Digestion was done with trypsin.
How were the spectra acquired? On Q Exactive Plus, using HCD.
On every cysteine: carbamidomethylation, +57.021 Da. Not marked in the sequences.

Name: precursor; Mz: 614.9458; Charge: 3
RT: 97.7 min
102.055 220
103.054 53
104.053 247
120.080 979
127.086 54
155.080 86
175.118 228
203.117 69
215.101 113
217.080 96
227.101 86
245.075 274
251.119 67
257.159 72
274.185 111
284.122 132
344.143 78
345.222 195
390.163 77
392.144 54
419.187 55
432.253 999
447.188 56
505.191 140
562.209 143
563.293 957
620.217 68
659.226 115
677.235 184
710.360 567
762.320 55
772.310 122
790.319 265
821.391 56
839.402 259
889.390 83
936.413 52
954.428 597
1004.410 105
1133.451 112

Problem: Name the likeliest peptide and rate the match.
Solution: GPEYDDLVDEFMSAVR
Confidence in the match: 0.99
Other candidates: none

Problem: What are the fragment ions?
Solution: y1+ = 175.118, y2+ = 274.185, y3+ = 345.222, y4+ = 432.253, y5+ = 563.293, y6+ = 710.360, y7+ = 839.402, y8+ = 954.428, b2+ = 155.080, b3+ = 284.122, b4+ = 447.188, b5+ = 562.209, b6+ = 677.235, b7+ = 790.319, b8+ = 889.390, b9+ = 1004.410, b10+ = 1133.451, y2-NH3+ = 257.159, y7-H2O+ = 821.391, y8-H2O+ = 936.413, b6-H2O+ = 659.226, b7-H2O+ = 772.310, a2+ = 127.086, a4+ = 419.187, a7+ = 762.320, internal VD = 215.101, internal DE-CO = 217.080, internal PE = 227.101, internal DE = 245.075, internal DDL = 344.143, internal PEY = 390.163, internal DEF = 392.144, internal PEYD = 505.191, internal PEYDD = 620.217, imm E = 102.055, imm M = 104.053, imm F = 120.080

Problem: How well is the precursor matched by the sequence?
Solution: +0.8 ppm, based on a calculated m/z of 614.9453.